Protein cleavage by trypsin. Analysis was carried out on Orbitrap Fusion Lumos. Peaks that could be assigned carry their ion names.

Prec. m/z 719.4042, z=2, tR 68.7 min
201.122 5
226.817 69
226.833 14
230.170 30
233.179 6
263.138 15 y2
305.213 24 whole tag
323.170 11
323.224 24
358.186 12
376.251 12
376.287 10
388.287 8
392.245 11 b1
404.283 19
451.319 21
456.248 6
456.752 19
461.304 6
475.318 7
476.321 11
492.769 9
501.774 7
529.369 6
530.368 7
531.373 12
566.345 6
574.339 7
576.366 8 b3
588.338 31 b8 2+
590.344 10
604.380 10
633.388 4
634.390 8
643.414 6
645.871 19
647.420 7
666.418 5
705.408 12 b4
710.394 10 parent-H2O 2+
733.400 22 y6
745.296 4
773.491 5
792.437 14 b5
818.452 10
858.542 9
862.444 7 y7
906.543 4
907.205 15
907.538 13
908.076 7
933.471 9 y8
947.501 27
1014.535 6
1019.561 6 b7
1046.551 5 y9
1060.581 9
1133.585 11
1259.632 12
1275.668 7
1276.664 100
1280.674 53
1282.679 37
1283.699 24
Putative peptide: [+304.2071]-SIAESLNRPF
How sure: confident
Elemental formula: C58[13C]7H105N15[15N]2O19; Calculated mass: 1436.7948 Da; Mass error: -0.7 ppm; Backbone bonds with an ion: 7 of 9; Source protein: Lon protease (lon, Q6MH16); Measured neutral mass: 1436.794 Da; Order taken from the database: L6-N7, P9-F10